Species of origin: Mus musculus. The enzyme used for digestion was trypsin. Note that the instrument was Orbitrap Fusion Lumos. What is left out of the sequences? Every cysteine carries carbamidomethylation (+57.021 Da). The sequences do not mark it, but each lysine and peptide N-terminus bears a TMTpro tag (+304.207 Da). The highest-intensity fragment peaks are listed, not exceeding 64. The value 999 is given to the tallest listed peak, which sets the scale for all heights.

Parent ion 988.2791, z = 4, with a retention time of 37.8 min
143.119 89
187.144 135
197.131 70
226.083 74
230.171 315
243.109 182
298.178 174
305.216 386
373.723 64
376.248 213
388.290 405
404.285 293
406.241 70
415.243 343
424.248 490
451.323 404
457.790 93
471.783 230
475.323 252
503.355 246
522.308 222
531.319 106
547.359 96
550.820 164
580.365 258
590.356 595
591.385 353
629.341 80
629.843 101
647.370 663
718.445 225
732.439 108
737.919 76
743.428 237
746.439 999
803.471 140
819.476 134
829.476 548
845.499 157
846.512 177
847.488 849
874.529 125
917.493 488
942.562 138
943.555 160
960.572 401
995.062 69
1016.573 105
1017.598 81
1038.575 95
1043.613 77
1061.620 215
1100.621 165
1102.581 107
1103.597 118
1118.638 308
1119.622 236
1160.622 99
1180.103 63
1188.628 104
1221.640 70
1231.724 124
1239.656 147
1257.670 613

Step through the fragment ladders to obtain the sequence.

Precursor: m/z 988.2791; charge: 4+; neutral mass: 3949.087 Da.

The y ladder begins at 19.018 (water plus a proton) and is read from the C-terminus:
y1 451.323: +432.305 = K(+304.21)
y2 580.365: +129.042 = E
y3 743.428: +163.063 = Y
y5 917.493: +174.065 = perhaps S + S
y6 1016.573: +99.080 = V
y7 1103.597: +87.024 = S
y8 1160.622: +57.025 = G
y9 1257.670: +97.048 = P
Step from the last y ion to MH+: 2692.42 = unidentified residues

b series, read from the N-terminus, starting from a proton (1.007):
b1 376.248: +375.241 = A with the terminal +304.21
b2 475.323: +99.075 = V
b3 590.356: +115.033 = D
b4 647.370: +57.014 = G
b5 746.439: +99.069 = V
b6 847.488: +101.049 = T
b7 960.572: +113.084 = L/I
b8 1061.620: +101.048 = T
b9 1118.638: +57.018 = G
b10 1231.724: +113.086 = L/I

Across the two ladders, b 1231.724 to the complement of y 1257.670: 1461.71 = unidentified residues

Combined: AVDGVTLTGL<1461.71>PGSV<174.065>YEK. These steps give only the mass of each gap. Leu and Ile weigh the same, so both are written L.

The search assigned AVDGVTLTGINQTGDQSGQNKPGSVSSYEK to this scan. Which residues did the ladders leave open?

Gap 1461.71 -> NQTGDQSGQNK(+304.21) (1461.713)
Gap 174.065 -> SS (174.064)
Its calculated mass is 3949.085 Da, and the precursor gives 3949.087.

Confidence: 99%
Interpreted peaks: [(243.109, "int(NQ)"), (305.216, "tag ion"), (376.248, "b1"), (451.323, "y1"), (475.323, "b2"), (580.365, "y2"), (590.356, "b3"), (629.341, "y9++"), (629.843, "y9++ M+1"), (647.370, "b4"), (718.445, "a5"), (732.439, "int(GQNK)"), (743.428, "y3"), (746.439, "b5"), (829.476, "b6-H2O"), (845.499, "y10++"), (847.488, "b6"), (917.493, "y5"), (942.562, "b7-H2O"), (960.572, "b7"), (995.062, "y13++"), (1016.573, "y6"), (1038.575, "y14++"), (1043.613, "b8-H2O"), (1061.620, "b8"), (1100.621, "b9-H2O"), (1102.581, "y15++"), (1103.597, "y7"), (1118.638, "b9"), (1160.622, "y8"), (1180.103, "y17-NH3++"), (1188.628, "y17++"), (1231.724, "b10"), (1239.656, "y9-H2O"), (1257.670, "y9")]